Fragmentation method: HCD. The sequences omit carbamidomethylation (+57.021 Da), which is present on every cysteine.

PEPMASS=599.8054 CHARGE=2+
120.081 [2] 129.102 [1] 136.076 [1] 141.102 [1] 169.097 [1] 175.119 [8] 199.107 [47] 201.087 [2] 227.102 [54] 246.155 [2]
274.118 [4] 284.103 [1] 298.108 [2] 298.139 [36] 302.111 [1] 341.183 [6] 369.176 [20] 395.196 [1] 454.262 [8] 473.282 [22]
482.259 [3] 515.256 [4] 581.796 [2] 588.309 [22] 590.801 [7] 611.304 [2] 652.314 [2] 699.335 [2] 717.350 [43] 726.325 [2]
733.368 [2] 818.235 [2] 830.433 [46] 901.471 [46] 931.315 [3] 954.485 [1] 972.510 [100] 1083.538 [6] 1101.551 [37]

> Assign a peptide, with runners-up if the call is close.
PEAALEDNLAR - confident

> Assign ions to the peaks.
y1 175.119
y2 246.155
y4 473.282
y5 588.309
y6 717.350
y7 830.433
y8 901.471
y9 972.510
y10 1101.551
b2 227.102
b3 298.139
b4 369.176
b5 482.259
b6 611.304
b7 726.325
y6-H2O 699.335
y10-H2O 1083.538
a2 199.107
a4 341.183
a5 454.262
prec-H2O++ 590.801
int. EA 201.087

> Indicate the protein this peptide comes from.
Mannosyl-oligosaccharide 1,2-alpha-mannosidase IA (MAN1A1, P33908), residues 113 to 123.